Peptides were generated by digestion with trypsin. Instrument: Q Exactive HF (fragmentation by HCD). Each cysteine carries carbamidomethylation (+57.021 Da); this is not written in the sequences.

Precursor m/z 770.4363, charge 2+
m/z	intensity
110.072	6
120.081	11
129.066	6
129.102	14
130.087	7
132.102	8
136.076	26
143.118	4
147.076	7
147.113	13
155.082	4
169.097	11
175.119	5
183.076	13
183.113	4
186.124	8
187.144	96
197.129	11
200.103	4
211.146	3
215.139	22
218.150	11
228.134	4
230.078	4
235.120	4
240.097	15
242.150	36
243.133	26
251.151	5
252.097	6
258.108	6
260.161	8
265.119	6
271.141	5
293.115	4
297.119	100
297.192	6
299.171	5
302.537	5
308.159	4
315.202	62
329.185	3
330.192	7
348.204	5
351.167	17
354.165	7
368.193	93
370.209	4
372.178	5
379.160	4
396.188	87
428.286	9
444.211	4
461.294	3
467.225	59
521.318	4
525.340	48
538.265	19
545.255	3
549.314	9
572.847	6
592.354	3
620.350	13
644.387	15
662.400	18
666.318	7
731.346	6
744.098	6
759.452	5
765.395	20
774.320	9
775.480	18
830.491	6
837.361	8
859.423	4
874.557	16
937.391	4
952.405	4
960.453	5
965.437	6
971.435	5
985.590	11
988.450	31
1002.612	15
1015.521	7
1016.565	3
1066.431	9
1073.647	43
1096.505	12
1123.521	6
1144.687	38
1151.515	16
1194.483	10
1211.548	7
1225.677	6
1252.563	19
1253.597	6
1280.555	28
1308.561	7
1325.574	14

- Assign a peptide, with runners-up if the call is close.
  (pyro)-QANVAAQVLHPLPAK
ID confidence: secure, 99%

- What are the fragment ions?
  297.12 -> b3; 368.19 -> a4; 396.19 -> b4; 315.20 -> y3; 467.23 -> b5; 525.34 -> y5; 1073.65 -> y10; 1144.69 -> y11; 242.15 -> VAA internal; 765.40 -> b8; 538.27 -> b6; 662.40 -> y6; 775.48 -> y7; 874.56 -> y8; 1002.61 -> y9; 129.10 -> y1-H2O; 183.08 -> b2; 147.11 -> y1; 985.59 -> y9-NH3; 218.15 -> y2; 169.10 -> PA internal; 428.29 -> y4; 130.09 -> y1-NH3; 1015.52 -> b10; 666.32 -> b7; 110.07 -> Imm-H; 297.19 -> y3-H2O; 572.85 -> y11^2+; 1225.68 -> b12; 348.20 -> LHP internal; 251.15 -> LH internal; 299.17 -> AQV internal; 271.14 -> AAQ internal; 200.10 -> AQ internal; 370.21 -> VAAQ internal; 379.16 -> b4-NH3; 235.12 -> HP internal; 155.08 -> a2; 228.13 -> QV internal; 211.15 -> PL internal

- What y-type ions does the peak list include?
  y1, y2, y3, y4, y5, y6, y7, y8, y9, y10 and y11.

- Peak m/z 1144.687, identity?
  m/z 1144.687 is due to y11, that is, the last 11 residues (AAQVLHPLPAK), charge 1+.

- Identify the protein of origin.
  Rhoptry neck protein 4 (RON4, B6KJ32), residues 478 to 492; number of other genes with the same peptide: 1.

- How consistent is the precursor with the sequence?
  From the calculated m/z, 770.4357, an error of +0.7 ppm follows.